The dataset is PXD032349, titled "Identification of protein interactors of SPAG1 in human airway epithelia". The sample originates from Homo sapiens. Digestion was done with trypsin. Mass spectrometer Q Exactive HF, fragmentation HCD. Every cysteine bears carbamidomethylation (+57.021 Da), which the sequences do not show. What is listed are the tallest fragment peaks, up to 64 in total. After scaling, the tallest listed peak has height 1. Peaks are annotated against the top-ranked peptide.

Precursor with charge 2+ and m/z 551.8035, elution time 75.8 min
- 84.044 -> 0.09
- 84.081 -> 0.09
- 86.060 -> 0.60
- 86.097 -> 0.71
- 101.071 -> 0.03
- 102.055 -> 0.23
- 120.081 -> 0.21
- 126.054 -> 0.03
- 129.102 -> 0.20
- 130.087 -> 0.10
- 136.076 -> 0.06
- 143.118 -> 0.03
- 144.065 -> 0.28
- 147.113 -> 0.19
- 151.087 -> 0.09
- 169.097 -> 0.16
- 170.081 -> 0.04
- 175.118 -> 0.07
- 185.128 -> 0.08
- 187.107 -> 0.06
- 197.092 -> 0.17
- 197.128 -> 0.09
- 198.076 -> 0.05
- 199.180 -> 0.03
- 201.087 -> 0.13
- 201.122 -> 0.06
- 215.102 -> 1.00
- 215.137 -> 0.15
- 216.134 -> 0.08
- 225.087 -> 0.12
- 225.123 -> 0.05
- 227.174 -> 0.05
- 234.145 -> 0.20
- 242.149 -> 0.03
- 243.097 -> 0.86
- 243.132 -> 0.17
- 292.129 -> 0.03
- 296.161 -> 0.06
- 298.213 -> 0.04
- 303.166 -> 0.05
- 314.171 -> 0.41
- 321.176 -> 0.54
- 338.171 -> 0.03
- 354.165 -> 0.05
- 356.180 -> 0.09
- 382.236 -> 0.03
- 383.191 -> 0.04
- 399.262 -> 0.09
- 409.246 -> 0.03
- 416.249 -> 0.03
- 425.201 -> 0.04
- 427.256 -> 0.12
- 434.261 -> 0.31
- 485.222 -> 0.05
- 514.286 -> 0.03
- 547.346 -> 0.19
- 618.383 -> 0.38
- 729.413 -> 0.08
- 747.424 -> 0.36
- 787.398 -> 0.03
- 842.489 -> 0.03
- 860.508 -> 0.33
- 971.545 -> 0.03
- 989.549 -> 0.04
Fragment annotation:
147.113,y1 +K
234.145,y2 +S
321.176,y3 +S
434.261,y4 +L
547.346,y5 +L
618.383,y6 +A
747.424,y7 +E
860.508,y8 +L
989.549,y9 +E
243.097,b2 +[Acetyl]-AE
356.180,b3 +L
485.222,b4 +E
129.102,y1-H2O
130.087,y1-NH3
216.134,y2-H2O
303.166,y3-H2O
416.249,y4-H2O
729.413,y7-H2O
842.489,y8-H2O
971.545,y9-H2O
225.087,b2-H2O
338.171,b3-H2O
86.060,a1
215.102,a2
185.128,internal AL
199.180,internal LL-CO
201.087,internal EA
201.122,internal LS
215.137,internal EL-CO
225.123,internal EL-H2O
227.174,internal LL
243.132,internal EL
296.161,internal LEA-H2O
298.213,internal ALL
314.171,internal LEA
427.256,internal LEAL
84.044,imm E-H2O
84.081,imm K-NH3
86.097,imm L/I
102.055,imm E
Best match: [Acetyl]-AELEALLSSK
Posterior probability: 80%
Neutral mass: 1101.592 Da